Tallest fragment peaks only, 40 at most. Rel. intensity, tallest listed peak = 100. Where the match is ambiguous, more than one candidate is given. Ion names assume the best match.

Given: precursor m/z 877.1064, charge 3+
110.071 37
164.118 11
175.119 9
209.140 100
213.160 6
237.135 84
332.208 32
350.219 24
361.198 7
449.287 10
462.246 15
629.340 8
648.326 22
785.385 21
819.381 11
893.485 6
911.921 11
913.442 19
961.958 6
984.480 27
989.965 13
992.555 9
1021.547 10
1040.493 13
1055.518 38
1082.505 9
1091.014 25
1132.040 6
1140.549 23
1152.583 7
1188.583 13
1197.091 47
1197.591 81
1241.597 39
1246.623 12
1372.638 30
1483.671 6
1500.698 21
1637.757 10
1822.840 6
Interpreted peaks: Imm-H = 110.071; y1 = 175.119; a2 = 209.140; int VI = 213.160; b2 = 237.135; b3-18 = 332.208; b3 = 350.219; y2 = 361.198; b4 = 449.287; y3 = 462.246; b12^2 = 629.340; y4 = 648.326; y5 = 785.385; y12^2 = 819.381; y14^2 = 911.921; y6 = 913.442; y7 = 984.480; y16^2 = 989.965; b10 = 992.555; y17^2 = 1040.493; y8 = 1055.518; y18-17^2 = 1082.505; y18^2 = 1091.014; y19-17^2 = 1132.040; y19^2 = 1140.549; y20-17^2 = 1188.583; y20^2 = 1197.091; y20^2+i = 1197.591; y9 = 1241.597; y21^2 = 1246.623; y10 = 1372.638; y11-17 = 1483.671; y11 = 1500.698; y12 = 1637.757; y14 = 1822.840
Peptide matches:
1. HVIVTTGVGQHQMWAAQHWTWR [0.99]
PTMs: none; Calculated mass: 2628.2921 Da; Precursor error: +2.0 ppm; Share of listed intensity explained: 96%; Bond coverage: 19 of 21; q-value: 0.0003; From protein: Acetolactate synthase catalytic subunit, mitochondrial (ILV2, P07342); Protein's organism: Saccharomyces cerevisiae; Precursor neutral mass: 2628.297 Da

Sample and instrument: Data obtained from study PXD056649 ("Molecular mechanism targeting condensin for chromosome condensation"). Origin (species): Saccharomyces cerevisiae. Recorded for this sample: material: recombinant full-length Sgo1 with condensin holo-complex; treatment: BS3 crosslinking; extract: gel band, GluC then trypsin digest. The digesting enzyme was trypsin. Note that the instrument was Orbitrap Fusion Lumos.